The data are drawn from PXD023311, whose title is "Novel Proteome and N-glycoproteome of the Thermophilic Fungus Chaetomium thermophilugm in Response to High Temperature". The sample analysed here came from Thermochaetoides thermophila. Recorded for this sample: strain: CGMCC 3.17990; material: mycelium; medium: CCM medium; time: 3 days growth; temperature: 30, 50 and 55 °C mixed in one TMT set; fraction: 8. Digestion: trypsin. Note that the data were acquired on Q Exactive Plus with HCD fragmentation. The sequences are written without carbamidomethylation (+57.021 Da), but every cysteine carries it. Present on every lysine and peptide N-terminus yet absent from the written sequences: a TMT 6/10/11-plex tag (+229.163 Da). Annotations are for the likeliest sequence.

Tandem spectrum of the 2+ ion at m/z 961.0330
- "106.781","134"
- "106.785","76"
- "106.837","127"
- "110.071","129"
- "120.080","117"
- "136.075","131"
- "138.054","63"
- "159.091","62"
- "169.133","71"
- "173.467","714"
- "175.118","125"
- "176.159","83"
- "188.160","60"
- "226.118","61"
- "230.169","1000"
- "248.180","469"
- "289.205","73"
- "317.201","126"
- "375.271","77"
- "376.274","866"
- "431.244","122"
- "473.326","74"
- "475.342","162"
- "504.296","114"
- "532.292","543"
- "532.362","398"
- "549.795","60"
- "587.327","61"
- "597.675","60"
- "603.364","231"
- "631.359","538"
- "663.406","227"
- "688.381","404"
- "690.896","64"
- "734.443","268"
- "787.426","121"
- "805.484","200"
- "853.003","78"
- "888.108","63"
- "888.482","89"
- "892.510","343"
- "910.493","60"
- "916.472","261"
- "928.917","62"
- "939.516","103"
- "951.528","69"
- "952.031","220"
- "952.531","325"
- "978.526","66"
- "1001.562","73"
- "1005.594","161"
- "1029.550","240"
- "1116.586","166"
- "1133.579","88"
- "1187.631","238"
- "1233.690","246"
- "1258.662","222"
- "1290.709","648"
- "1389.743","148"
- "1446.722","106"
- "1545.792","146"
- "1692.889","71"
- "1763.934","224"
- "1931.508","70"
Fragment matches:
376.274	y1
475.342	y2
532.362	y3
663.406	y4
734.443	y5
805.484	y6
892.510	y7
1005.594	y8
1233.690	y10
1290.709	y11
317.201	b1
431.244	b3
532.292	b4
631.359	b5
688.381	b6
916.472	b8
1029.550	b9
1116.586	b10
1187.631	b11
1258.662	b12
1446.722	b14
1545.792	b15
289.205	a1
504.296	a4
603.364	a5
888.482	a8
1001.562	a9
952.031	precursor-H2O++
230.169	cleaved tag
952.531	precursor-H2O++ iso1
Proposed peptides: {"SGGTVGPMLSAAMGVK": "firm, 99%"}
Formula: C77[13C]8H147N19[15N]2O24S2
Calculated monoisotopic mass: 1920.0578 Da
Cleavages seen: 13 of 15
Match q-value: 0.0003
Protein: Aminopeptidase-like protein (CTHT_0065300, G0SG74)
Location: 458-473
Species: Chaetomium thermophilum
Order taken from the database: P7-M8